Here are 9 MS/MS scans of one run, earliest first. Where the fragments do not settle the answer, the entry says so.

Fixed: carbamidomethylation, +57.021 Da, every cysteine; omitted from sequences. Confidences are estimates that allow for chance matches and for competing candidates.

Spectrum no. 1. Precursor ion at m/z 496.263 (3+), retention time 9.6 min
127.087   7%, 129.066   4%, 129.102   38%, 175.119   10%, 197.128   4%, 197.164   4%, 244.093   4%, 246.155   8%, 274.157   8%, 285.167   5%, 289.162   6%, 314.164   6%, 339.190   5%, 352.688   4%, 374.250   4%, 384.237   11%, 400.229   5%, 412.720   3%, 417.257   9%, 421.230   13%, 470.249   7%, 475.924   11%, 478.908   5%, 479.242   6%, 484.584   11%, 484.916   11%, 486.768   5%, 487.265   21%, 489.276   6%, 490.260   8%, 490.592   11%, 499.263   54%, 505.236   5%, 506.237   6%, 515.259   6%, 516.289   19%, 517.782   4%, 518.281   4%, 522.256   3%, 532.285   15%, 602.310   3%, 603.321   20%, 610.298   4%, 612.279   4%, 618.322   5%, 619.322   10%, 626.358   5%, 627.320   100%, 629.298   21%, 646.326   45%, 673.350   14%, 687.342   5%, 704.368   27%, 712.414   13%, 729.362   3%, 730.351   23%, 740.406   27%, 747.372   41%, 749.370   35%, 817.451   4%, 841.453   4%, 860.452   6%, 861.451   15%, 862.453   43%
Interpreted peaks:
- 175.119: y1
- 246.155: y2
- 417.257: y3
- 532.285: y4
- 646.326: y5
- 747.372: y6
- 860.452: y7
- 285.167: b2
- 384.237: b3
- 499.263: b4
- 627.320: b5
- 314.164: b5²⁺
- 740.406: b6
- 841.453: b7
- 421.230: b7²⁺
- 400.229: y3-NH3
- 515.259: y4-NH3
- 629.298: y5-NH3
- 729.362: y6-H2O
- 730.351: y6-NH3
- 610.298: b5-NH3
- 412.720: b7-NH3²⁺
- 712.414: a6
- 490.260: precursor-H2O³⁺
- 490.592: precursor-NH3³⁺
- 244.093: int DQ
Likeliest peptide: RQVDQLTNDK(+43.01)AR
Est. probability: 90%
Cleavages seen: 10 of 11 | Protein match: Vimentin (VIM, P08670) | Precursor neutral mass: 1485.767 Da | Stretches of unproven order: R1-Q2

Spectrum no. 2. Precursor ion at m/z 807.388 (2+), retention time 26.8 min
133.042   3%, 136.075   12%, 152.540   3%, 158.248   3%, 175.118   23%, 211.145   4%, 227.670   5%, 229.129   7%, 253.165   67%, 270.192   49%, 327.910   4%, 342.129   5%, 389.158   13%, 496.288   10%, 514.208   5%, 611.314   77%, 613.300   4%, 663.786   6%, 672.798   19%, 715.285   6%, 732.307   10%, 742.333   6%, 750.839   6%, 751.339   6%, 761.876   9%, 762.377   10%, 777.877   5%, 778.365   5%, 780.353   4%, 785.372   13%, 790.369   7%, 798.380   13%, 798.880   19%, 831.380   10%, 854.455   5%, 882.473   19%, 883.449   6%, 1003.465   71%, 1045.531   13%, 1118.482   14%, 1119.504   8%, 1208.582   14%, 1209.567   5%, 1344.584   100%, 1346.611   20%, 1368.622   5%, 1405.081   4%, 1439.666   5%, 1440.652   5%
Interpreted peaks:
- 175.118: y1
- 732.307: y5
- 831.380: y6
- 1003.465: y8
- 1118.482: y9
- 1344.584: y11
- 672.798: y11²⁺
- 750.839: y12²⁺
- 270.192: b2
- 496.288: b4
- 611.314: b5
- 882.473: b8
- 1045.531: b9
- 1208.582: b10
- 1368.622: b11
- 1439.666: b12
- 229.129: y2-NH3
- 389.158: y3-NH3
- 715.285: y5-NH3
- 663.786: y11-H2O²⁺
- 742.333: y12-NH3²⁺
- 253.165: b2-NH3
- 798.380: precursor-H2O²⁺
- 798.880: precursor-NH3²⁺
- 342.129: int PED
- 133.042: imm(C(cam))
- 136.075: imm(Y)
- 751.339: y12²⁺ 13C
Likeliest peptide: LRPEDTAVYYCAR
Est. probability: 99%
Cleavages seen: 10 of 12 | Protein match: Immunoglobulin gamma-1 heavy chain (P0DOX5) | Precursor neutral mass: 1612.761 Da | Stretches of unproven order: P3-E4, T6-A7

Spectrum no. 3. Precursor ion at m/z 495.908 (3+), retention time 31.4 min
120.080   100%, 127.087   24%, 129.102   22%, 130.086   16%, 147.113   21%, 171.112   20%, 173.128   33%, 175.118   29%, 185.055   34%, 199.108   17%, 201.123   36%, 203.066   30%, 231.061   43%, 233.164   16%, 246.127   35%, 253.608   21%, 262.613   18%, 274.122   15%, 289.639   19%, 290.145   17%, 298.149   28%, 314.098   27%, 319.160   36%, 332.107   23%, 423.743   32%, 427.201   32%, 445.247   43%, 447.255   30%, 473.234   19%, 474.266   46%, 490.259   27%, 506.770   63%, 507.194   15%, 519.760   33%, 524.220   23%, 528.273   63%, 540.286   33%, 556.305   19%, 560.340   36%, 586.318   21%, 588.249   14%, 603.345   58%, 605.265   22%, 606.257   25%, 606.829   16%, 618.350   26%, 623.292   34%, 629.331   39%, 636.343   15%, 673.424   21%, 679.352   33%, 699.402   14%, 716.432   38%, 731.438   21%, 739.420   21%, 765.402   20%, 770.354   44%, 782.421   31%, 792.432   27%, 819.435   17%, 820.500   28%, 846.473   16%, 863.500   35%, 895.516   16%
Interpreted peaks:
- 175.118: y1
- 290.145: y2
- 427.201: y3
- 540.286: y4
- 782.421: y6
- 895.516: y7
- 528.273: y8²⁺
- 231.061: b2
- 332.107: b3
- 765.402: y6-NH3
- 519.760: y8-NH3²⁺
- 314.098: b3-H2O
- 203.066: a2
Likeliest peptide: DDTVCLAK(+43.01)LHDR
Est. probability: 90%
Cleavages seen: 9 of 11 | Protein match: Serotransferrin (TF, P02787) | Precursor neutral mass: 1484.702 Da | Stretches of unproven order: A7-K8

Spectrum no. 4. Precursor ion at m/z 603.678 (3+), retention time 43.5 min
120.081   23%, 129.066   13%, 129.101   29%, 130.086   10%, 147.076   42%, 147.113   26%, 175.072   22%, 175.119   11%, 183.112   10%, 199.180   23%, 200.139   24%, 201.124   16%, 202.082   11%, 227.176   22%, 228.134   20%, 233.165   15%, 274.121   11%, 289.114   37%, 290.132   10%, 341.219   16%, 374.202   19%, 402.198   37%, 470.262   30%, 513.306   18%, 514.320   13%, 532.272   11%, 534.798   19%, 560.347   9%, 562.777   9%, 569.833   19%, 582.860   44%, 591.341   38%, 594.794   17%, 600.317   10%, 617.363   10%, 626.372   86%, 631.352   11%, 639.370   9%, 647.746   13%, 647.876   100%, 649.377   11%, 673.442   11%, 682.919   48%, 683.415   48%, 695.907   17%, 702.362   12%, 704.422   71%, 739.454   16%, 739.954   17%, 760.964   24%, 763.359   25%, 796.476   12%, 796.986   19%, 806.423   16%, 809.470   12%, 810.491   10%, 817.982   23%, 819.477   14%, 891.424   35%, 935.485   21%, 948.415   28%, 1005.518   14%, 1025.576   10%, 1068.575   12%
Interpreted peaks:
- 147.113: y1
- 560.347: y4
- 673.442: y5
- 810.491: y6
- 1068.575: y8
- 534.798: y8²⁺
- 591.341: y9²⁺
- 647.876: y10²⁺
- 704.422: y11²⁺
- 760.964: y12²⁺
- 817.982: y13²⁺
- 175.072: b2
- 289.114: b3
- 402.198: b4
- 129.101: y1-H2O
- 130.086: y1-NH3
- 639.370: y10-NH3²⁺
- 695.907: y11-NH3²⁺
- 809.470: y13-NH3²⁺
- 147.076: a2
- 374.202: a4
- 341.219: int NLI
Likeliest peptide: SSNLIILEEHLK(+43.01)NKK
Est. probability: 50%
Alternatives: SSNLIILEEHLKNK(+43.01)K 35%
Protein match: Complement factor H (CFH, P08603) | Precursor neutral mass: 1808.012 Da

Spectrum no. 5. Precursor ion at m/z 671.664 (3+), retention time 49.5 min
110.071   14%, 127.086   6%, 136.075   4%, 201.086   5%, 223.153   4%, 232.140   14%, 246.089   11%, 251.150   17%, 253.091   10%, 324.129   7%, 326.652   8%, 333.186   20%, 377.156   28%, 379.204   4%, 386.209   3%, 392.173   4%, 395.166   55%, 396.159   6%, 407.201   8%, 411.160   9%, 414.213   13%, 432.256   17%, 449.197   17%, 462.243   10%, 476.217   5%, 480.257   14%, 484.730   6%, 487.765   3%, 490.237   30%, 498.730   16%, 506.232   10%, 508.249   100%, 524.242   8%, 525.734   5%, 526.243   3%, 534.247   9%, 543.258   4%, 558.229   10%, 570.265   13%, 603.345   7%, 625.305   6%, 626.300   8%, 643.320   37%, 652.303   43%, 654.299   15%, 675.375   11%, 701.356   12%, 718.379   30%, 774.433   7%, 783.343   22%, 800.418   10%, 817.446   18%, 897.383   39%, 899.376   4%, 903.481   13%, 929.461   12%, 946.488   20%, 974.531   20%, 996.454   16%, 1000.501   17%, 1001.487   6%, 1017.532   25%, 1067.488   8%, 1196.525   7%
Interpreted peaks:
- 232.140: y2
- 333.186: y3
- 432.256: y4
- 603.345: y5
- 718.379: y6
- 817.446: y7
- 946.488: y8
- 1017.532: y9
- 253.091: b2
- 324.129: b3
- 411.160: b4
- 524.242: b5
- 652.303: b6
- 326.652: b6²⁺
- 783.343: b7
- 392.173: b7²⁺
- 897.383: b8
- 449.197: b8²⁺
- 996.454: b9
- 498.730: b9²⁺
- 1067.488: b10
- 534.247: b10²⁺
- 1196.525: b11
- 701.356: y6-NH3
- 800.418: y7-NH3
- 929.461: y8-NH3
- 1000.501: y9-NH3
- 506.232: b5-H2O
- 525.734: b10-NH3²⁺
- 201.086: int AE
- 246.089: int MN
- 110.071: imm(H)
Likeliest peptide: DHASIQMNVAEVDK(+43.01)VTGR
Est. probability: 90%
Cleavages seen: 15 of 17 | Protein match: Small ribosomal subunit protein eS21 (RPS21, P63220) | Precursor neutral mass: 2011.970 Da | Stretches of unproven order: D1-H2, G17-R18

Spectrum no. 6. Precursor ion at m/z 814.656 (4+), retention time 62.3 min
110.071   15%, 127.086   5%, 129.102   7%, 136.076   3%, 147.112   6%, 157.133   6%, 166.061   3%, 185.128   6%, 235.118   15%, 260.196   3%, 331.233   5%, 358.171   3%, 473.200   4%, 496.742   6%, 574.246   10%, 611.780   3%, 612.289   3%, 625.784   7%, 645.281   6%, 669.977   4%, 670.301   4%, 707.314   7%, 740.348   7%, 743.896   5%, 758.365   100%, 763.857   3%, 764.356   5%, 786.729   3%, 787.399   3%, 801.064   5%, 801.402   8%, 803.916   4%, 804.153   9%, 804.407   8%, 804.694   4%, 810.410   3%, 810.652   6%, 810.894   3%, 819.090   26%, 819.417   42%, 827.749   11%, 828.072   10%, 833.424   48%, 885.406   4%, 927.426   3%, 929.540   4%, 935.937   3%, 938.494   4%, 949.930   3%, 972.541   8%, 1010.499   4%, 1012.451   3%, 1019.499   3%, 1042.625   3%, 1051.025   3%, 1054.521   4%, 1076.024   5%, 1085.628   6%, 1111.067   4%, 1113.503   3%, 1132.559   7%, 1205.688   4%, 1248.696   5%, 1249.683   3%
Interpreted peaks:
- 147.112: y1
- 260.196: y2
- 331.233: y3
- 972.541: y8
- 1085.628: y9
- 1248.696: y10
- 743.896: y12²⁺
- 938.494: y15²⁺
- 1076.024: y17²⁺
- 1132.559: y18²⁺
- 801.064: y19³⁺
- 833.424: y20³⁺
- 185.128: b2
- 758.365: b7
- 496.742: b9²⁺
- 764.356: b13²⁺
- 885.406: b15²⁺
- 935.937: b16²⁺
- 669.977: b17³⁺
- 129.102: y1-H2O
- 740.348: b7-H2O
- 927.426: b16-NH3²⁺
- 157.133: a2
- 810.410: precursor-NH3⁴⁺
- 235.118: int PH
- 358.171: int DKN
- 473.200: int DKND
- 110.071: imm(H)
- 136.076: imm(Y)
- 801.402: y19³⁺ 13C
Likeliest peptide: LATDKNDPHLCDFIETHYLNEQVK(+43.01)AIK
Est. probability: 70%
Precursor neutral mass: 3254.595 Da

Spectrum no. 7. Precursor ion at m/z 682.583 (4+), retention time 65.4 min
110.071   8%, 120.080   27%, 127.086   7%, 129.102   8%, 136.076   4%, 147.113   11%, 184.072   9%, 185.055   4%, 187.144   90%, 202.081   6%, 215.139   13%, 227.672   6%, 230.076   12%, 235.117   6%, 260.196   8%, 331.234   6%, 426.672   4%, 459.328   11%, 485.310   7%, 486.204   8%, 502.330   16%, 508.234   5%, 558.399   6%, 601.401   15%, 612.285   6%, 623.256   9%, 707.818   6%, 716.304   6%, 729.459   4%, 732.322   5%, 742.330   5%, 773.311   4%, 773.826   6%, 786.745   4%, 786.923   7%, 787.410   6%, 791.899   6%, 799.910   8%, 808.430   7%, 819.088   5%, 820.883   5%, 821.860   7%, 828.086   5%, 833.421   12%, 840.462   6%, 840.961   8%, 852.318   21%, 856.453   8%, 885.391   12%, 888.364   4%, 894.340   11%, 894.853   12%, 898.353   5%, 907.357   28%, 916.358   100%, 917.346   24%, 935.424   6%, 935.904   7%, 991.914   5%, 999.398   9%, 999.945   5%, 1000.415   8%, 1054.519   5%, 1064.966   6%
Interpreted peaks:
- 147.113: y1
- 260.196: y2
- 331.234: y3
- 502.330: y4
- 601.401: y5
- 729.459: y6
- 808.430: y13²⁺
- 833.421: y20³⁺
- 230.076: b2
- 852.318: b7
- 426.672: b7²⁺
- 999.398: b8
- 821.860: b13²⁺
- 935.424: b15²⁺
- 999.945: b16²⁺
- 129.102: y1-H2O
- 485.310: y4-NH3
- 799.910: y13-NH3²⁺
- 856.453: y14-NH3²⁺
- 202.081: a2
- 508.234: int PHLC
- 623.256: int PHLCD
- 110.071: imm(H)
- 120.080: imm(F)
- 136.076: imm(Y)
Likeliest peptide: NDPHLCDFIETHYLNEQVK(+43.01)AIK
Est. probability: 90%
Cleavages seen: 12 of 21 | Protein match: Ferritin heavy chain (FTH1, P02794) | Precursor neutral mass: 2726.303 Da | Stretches of unproven order: N1-D2, P3-D7, E10-Y13, L14-N15

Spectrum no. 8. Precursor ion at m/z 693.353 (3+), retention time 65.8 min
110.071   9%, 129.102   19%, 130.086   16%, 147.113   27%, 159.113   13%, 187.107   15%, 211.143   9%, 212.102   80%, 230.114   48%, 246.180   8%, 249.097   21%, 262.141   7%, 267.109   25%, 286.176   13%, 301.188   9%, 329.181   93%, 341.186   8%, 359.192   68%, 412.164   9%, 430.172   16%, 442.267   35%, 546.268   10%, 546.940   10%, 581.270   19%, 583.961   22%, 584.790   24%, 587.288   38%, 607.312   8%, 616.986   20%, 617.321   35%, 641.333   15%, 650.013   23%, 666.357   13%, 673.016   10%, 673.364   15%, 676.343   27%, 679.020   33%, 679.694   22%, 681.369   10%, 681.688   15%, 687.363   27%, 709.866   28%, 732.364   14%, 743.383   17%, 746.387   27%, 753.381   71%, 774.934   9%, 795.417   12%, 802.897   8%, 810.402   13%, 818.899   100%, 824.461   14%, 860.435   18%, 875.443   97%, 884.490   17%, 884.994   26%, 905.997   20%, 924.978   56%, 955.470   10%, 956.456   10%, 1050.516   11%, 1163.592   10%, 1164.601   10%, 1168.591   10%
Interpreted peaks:
- 147.113: y1
- 262.141: y2
- 359.192: y3
- 587.288: y5
- 743.383: y7
- 955.470: y9
- 1168.591: y11
- 584.790: y11²⁺
- 641.333: y12²⁺
- 709.866: y13²⁺
- 753.381: y14²⁺
- 818.899: y15²⁺
- 875.443: y16²⁺
- 583.961: y16³⁺
- 924.978: y17²⁺
- 616.986: y17³⁺
- 650.013: y18³⁺
- 230.114: b2
- 329.181: b3
- 442.267: b4
- 746.387: b14²⁺
- 860.435: b16²⁺
- 129.102: y1-H2O
- 130.086: y1-NH3
- 341.186: y3-H2O
- 810.402: y15-NH3²⁺
- 212.102: b2-H2O
- 301.188: a3
- 687.363: precursor-H2O³⁺
- 110.071: imm(H)
- 617.321: y17³⁺ 13C
Likeliest peptide: (+43.01)-SVVLMSHLGRPDGVPMPDK
Est. probability: 85%
Cleavages seen: 14 of 18 | Protein match: Phosphoglycerate kinase 1 (PGK1, P00558) | Precursor neutral mass: 2077.037 Da | Stretches of unproven order: G9-R10, P11-D12, G13-V14, P15-M16

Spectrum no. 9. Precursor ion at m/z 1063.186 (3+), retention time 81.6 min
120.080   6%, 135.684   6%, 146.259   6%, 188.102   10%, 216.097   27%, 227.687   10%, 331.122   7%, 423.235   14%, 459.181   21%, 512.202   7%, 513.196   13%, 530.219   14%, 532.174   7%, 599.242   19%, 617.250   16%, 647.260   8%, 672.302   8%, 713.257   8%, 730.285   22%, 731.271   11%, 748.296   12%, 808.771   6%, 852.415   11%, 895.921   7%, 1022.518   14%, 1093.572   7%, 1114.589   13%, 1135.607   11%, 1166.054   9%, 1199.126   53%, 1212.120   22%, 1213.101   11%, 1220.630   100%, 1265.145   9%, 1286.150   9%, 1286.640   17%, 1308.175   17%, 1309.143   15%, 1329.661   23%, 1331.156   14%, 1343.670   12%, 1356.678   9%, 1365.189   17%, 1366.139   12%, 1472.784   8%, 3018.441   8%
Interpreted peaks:
- 423.235: y3
- 852.415: y7
- 1022.518: y9
- 1135.607: y10
- 1472.784: y13
- 1114.589: y20²⁺
- 1220.630: y22²⁺
- 1286.150: y23²⁺
- 1329.661: y24²⁺
- 1365.189: y25²⁺
- 216.097: b2
- 331.122: b3
- 459.181: b4
- 530.219: b5
- 617.250: b6
- 748.296: b7
- 1212.120: y22-NH3²⁺
- 1356.678: y25-NH3²⁺
- 512.202: b5-H2O
- 513.196: b5-NH3
- 599.242: b6-H2O
- 730.285: b7-H2O
- 731.271: b7-NH3
- 188.102: a2
- 120.080: imm(F)
Likeliest peptide: NTDQASMPDNTAAQK(+43.01)VSHLLGINVTDFTR
Est. probability: 35%
Precursor neutral mass: 3186.536 Da

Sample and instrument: Species sampled: Homo sapiens. Recorded for this sample: material: colon biopsy tissue; clinical group: severe ulcerative colitis; treatment: none (no infliximab history). Peptides were produced with trypsin as the protease. For these measurements the instrument was Orbitrap Exploris 480 and fragmentation was done by HCD.